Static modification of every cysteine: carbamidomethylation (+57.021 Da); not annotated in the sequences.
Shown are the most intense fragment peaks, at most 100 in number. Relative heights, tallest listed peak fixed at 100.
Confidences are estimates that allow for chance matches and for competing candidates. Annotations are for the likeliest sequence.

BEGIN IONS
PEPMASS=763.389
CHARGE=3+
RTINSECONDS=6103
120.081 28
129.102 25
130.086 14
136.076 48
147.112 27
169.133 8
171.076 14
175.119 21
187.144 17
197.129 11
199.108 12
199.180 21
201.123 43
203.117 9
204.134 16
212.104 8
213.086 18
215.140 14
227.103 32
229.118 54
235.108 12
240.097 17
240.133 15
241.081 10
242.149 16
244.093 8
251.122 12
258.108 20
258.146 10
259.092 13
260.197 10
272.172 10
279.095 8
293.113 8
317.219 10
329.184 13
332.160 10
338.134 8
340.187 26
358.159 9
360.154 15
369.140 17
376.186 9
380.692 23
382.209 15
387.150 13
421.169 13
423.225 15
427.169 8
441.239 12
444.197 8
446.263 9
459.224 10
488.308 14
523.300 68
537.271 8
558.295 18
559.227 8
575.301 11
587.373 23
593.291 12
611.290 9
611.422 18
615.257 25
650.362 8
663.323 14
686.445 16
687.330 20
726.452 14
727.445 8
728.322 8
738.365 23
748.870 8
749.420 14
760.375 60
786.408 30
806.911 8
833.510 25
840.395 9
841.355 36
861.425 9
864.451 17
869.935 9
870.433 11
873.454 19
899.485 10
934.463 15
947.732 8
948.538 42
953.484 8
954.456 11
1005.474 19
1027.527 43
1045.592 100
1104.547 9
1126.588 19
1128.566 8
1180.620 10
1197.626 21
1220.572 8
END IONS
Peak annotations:
147.112  y1 +K
260.197  y2 +I
488.308  y4 +EV
587.373  y5 +V
686.445  y6 +V
833.510  y7 +F
948.538  y8 +N[+0.9840]
1045.592  y9 +P
523.300  y9 2+
229.118  b2 +VE
358.159  b3 +E
615.257  b5 +QE
841.355  b7 +PE
129.102  y1-H2O
130.086  y1-NH3
201.123  a2
340.187  internal PEL
360.154  internal PN[+0.9840]F
369.140  internal EEQ-H2O
387.150  internal EEQ
459.224  internal PN[+0.9840]FV
558.295  internal PN[+0.9840]FVV
687.330  internal PN[+0.9840]FVVE
120.081  Imm-F
Leading candidate: VEEQEPELTSTPN[+0.9840]FVVEVIK (0.99)
Mods: deamidation on N13; Monoisotopic mass: 2287.1471 Da; Cleavages seen: 12 of 19; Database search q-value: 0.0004; Source protein: Complement component 1 Q subcomponent-binding protein, mitochondrial (C1QBP, Q07021); Residues: 155-174

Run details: Species of origin: Homo sapiens. Sample conditions: strain: HEK 293 Jump In T-REx; material: cells; genotype: overexpression of strep-HA-tagged SLC15A3; treatment: doxycycline induction; dose: 1 µg/mL doxycycline; time: 24 h induction; medium: high-glucose DMEM with 10% FBS; extract: StrepTactin affinity purification. The enzyme used for digestion was trypsin. Which instrument and fragmentation? Q Exactive and HCD.